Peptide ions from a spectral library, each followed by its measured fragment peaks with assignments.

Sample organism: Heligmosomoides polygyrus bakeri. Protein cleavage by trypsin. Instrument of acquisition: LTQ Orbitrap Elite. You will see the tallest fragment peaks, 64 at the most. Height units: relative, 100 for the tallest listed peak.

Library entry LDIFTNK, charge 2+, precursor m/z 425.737
```
104.034   7
110.070   22
112.111   12
120.080   30 imm. F
129.101   32 y1-18
130.065   10
133.034   9
136.075   15
146.094   51
147.113   21 y1
157.132   10
160.042   9
171.140   14
175.105   20
183.122   18
188.108   7
191.084   10
197.127   6
199.107   5
201.123   40 a2
204.135   5
219.081   6
221.122   5
223.108   6
229.116   45 b2
232.141   16
240.109   9
244.128   8 y2-17
249.122   10
251.080   20
259.180   72
261.153   30 y2
263.142   37
275.140   7
287.175   20
297.122   11
305.221   22
312.125   7
315.676   14
345.178   6 y3-17
362.204   38 y3
367.152   28
368.184   18
373.219   6
376.215   16
390.215   11
414.275   4
416.216   6
432.219   42
486.306   6
491.262   7 y4-18
509.272   61 y4
527.331   10
537.296   6
543.252   13
561.262   100
599.389   9
622.356   53 y5
630.348   17
664.324   4
708.352   14
717.377   9
719.373   11 y6-18
737.382   85 y6
```
Assignment confidence: almost certain